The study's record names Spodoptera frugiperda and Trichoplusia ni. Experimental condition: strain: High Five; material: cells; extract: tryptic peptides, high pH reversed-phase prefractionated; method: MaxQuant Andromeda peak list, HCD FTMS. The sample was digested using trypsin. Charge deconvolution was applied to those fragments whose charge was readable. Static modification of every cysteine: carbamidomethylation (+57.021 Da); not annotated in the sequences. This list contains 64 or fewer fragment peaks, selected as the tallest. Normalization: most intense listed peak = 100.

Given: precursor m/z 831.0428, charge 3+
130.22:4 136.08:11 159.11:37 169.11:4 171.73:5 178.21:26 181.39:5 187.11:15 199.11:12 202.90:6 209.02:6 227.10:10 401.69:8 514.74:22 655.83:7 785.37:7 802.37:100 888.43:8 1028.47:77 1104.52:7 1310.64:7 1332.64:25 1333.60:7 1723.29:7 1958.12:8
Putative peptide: SVESEDKIDTIDMPEPDNNTNK (confidence 90%)
Mods: none; Formula: C101H163N27O44S; Mass error: -0.1 ppm; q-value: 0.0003; From protein: Uncharacterized protein LOC113503897 (LOC113503897, A0A7E5WM74); Location: 352-373; Species: Trichoplusia ni; Neutral mass: 2490.107 Da; Order taken from the database: S1-V2, E3-I8, D9-T10, I11-D12, P14-E15, P16-K22
Ions assigned:
130.22 4 unassigned
136.08 11 unassigned
159.11 37 a_2
169.11 4 unassigned
171.73 5 unassigned
178.21 26 unassigned
181.39 5 unassigned
187.11 15 b_2
199.11 12 int PE-CO
202.90 6 unassigned
209.02 6 unassigned
227.10 10 int PE
401.69 8 y_7^2
514.74 22 y_9^2
655.83 7 unassigned
785.37 7 unassigned
802.37 100 y_7
888.43 8 b_8
1028.47 77 y_9
1104.52 7 b_10
1310.64 7 unassigned
1332.64 25 b_12
1333.60 7 unassigned
1723.29 7 unassigned
1958.12 8 unassigned